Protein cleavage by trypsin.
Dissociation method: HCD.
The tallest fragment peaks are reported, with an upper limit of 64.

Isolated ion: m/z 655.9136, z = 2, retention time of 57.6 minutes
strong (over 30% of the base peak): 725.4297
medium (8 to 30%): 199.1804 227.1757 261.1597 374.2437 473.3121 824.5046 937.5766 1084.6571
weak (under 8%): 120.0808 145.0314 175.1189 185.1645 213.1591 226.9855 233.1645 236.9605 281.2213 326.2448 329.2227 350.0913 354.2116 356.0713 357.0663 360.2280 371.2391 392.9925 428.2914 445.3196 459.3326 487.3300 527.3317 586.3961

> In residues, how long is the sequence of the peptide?
Length: 12 residues.

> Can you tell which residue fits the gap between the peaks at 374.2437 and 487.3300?
Observed 113.0863, residue mass 113.0841, matched to leucine or isoleucine (L/I).

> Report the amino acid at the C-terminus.
That is arginine (R).

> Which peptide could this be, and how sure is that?
LLFLVPTGVPVR (very high, 99%)

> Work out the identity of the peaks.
{"y1": 175.1189, "y3": 371.2391, "y5": 527.3317, "y7": 725.4297, "y8": 824.5046, "y9": 937.5766, "y10": 1084.6571, "b2": 227.1757, "b3": 374.2437, "b4": 487.3300, "b5": 586.3961, "y3-NH3": 354.2116, "a2": 199.1804, "a4": 459.3326, "internal LV-CO": 185.1645, "internal LV": 213.1591, "internal LF-CO": 233.1645, "internal LF": 261.1597, "internal FLV": 360.2280, "internal LFLV": 473.3121, "Imm-F": 120.0808}

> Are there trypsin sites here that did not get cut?
No.